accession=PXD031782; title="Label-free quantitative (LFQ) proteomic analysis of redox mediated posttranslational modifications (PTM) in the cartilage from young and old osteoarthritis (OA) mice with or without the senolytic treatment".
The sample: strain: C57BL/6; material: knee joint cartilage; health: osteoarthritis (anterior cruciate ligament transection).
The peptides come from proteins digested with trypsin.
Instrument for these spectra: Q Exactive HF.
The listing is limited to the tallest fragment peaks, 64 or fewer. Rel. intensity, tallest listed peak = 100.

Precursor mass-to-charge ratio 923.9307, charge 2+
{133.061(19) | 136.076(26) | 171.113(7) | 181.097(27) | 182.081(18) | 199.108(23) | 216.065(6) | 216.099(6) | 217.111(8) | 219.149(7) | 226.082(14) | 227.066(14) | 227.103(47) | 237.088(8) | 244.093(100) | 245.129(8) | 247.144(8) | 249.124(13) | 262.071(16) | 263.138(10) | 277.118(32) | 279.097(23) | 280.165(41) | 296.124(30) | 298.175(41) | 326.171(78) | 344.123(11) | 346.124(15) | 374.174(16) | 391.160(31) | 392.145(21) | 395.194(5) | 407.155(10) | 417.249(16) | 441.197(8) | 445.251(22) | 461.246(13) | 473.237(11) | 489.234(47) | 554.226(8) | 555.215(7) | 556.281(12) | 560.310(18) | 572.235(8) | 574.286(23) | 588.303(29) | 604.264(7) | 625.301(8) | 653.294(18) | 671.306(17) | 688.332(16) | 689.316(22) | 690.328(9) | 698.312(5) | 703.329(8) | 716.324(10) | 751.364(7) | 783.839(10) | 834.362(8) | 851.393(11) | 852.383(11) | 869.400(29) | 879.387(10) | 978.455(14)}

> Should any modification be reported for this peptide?
No, nothing to report.

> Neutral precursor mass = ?
It is 1845.847 Da, since (m/z − 1.00728) × 2 gives that value.

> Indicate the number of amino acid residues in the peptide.
Number of residues: 15.

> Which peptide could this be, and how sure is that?
* DQFPEVYVPTVFENY, probability 0.99

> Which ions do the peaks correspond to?
182.081,y1
296.124,y2
572.235,y4
671.306,y5
869.400,y7
244.093,b2
391.160,b3
716.324,b6
879.387,b7
978.455,b8
279.097,y2-17
407.155,y3-18
554.226,y4-18
653.294,y5-18
851.393,y7-18
852.383,y7-17
226.082,b2-18
227.066,b2-17
698.312,b6-18
216.099,a2
688.332,a6
280.165,int VPT-18
298.175,int VPT
326.171,int PEV
374.174,int FPE
473.237,int FPEV
489.234,int PEVY
574.286,int PTVFE
588.303,int PEVYV
136.076,imm(Y)

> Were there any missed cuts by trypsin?
No.

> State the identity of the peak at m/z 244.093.
The signal at m/z 244.093 is annotated b2: the first 2 residues (DQ), charge 1+.

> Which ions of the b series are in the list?
b2, b3, b6, b7 and b8.